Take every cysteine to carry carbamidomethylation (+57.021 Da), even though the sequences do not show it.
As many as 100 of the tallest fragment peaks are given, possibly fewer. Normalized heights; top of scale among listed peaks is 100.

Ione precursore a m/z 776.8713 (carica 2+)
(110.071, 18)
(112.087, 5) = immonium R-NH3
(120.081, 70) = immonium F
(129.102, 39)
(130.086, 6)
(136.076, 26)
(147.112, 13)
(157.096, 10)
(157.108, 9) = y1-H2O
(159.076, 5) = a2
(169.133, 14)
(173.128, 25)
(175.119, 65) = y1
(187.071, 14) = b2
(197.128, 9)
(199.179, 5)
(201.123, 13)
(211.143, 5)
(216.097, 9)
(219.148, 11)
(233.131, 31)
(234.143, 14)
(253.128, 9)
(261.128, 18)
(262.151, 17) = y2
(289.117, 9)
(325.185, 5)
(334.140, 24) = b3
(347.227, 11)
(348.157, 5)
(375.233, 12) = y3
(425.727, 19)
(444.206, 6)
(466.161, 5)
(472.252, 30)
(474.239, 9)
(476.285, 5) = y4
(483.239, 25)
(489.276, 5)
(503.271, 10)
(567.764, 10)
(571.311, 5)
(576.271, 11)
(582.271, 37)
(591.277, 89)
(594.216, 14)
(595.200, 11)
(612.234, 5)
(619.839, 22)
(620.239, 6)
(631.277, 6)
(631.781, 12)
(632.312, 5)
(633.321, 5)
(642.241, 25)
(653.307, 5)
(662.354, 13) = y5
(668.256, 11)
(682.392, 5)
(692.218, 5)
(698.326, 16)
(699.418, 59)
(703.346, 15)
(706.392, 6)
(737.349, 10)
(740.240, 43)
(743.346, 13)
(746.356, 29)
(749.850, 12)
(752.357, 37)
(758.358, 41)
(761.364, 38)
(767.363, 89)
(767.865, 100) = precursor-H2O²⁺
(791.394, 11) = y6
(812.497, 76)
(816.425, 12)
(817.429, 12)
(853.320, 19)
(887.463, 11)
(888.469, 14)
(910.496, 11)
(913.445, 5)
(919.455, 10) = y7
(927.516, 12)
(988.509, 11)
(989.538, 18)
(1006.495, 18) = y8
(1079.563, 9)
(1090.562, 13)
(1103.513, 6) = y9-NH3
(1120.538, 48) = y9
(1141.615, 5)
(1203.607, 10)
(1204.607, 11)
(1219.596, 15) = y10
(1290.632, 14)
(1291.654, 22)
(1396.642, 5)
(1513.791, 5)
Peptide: DAFVNSQEWTLSR (prob. 99%)
Cleavages seen: 11 of 12
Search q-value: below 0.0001
Protein match: Arf-GAP with GTPase, ANK repeat and PH domain-containing protein 1 (Agap1, Q8BXK8)
Protein's organism: Mus musculus
Residues the ladder does not order: D1-A2

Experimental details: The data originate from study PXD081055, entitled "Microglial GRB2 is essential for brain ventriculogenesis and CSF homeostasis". Derived from Mus musculus. The sample: material: whole brain; genotype: microglia-specific Grb2 knockout (Cx3cr1-Cre Grb2 fl/fl); health: hydrocephalus. Protease used: trypsin. Note that the data were acquired on Q Exactive Plus with HCD fragmentation.